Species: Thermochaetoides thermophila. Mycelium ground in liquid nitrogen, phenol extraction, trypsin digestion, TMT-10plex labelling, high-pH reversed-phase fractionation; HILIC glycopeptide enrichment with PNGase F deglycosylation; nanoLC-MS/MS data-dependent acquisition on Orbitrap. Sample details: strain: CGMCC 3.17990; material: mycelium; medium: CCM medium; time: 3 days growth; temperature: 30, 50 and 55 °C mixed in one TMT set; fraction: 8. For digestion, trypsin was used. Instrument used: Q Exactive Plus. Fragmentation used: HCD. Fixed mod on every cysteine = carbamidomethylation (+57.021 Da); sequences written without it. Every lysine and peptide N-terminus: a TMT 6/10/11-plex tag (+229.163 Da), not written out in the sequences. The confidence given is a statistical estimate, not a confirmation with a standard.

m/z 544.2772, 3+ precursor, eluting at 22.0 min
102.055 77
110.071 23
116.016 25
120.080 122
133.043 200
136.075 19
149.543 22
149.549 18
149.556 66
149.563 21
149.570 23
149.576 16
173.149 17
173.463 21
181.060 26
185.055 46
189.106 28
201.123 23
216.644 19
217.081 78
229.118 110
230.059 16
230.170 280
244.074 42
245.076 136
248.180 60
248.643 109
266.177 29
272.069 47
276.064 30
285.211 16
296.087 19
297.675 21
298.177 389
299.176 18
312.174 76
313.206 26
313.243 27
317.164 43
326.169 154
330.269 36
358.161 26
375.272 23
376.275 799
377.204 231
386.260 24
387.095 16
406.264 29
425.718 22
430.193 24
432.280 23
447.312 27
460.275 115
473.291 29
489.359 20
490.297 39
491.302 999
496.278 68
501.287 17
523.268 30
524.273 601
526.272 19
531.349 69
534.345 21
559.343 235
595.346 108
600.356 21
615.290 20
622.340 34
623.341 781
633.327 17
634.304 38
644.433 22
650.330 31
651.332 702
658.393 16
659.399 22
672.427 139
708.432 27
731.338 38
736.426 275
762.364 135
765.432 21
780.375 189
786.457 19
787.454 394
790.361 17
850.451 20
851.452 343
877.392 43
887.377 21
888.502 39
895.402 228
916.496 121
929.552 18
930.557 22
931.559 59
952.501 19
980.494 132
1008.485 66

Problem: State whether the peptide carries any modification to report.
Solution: Reportable modification: yes; oxidation on M1.

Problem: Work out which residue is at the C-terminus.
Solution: Lysine, written K.

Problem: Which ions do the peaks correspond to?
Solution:
  376.275 y1
  491.302 y2
  651.332 y3
  326.169 y3++
  780.375 y4
  895.402 y5
  1008.485 y6
  377.204 b1
  524.273 b2
  623.341 b3
  736.426 b4
  851.452 b5
  980.494 b6
  473.291 y2-H2O
  633.327 y3-H2O
  634.304 y3-NH3
  317.164 y3-H2O++
  762.364 y4-H2O
  877.392 y5-H2O
  460.275 b2-CH4SO
  559.343 b3-CH4SO
  672.427 b4-CH4SO
  787.454 b5-CH4SO
  916.496 b6-CH4SO
  496.278 a2
  595.346 a3
  708.432 a4
  952.501 a6
  201.123 int. LD-CO
  217.081 int. DE-CO
  229.118 int. LD
  245.076 int. DE
  276.064 int. CD
  358.161 int. LDE
  102.055 immonium E
  120.080 immonium F
  133.043 immonium C(cam)
  230.170 intact tag

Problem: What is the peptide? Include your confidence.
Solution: M[Oxidation]FVLDECDK
P(correct): 0.99
Could also be: none close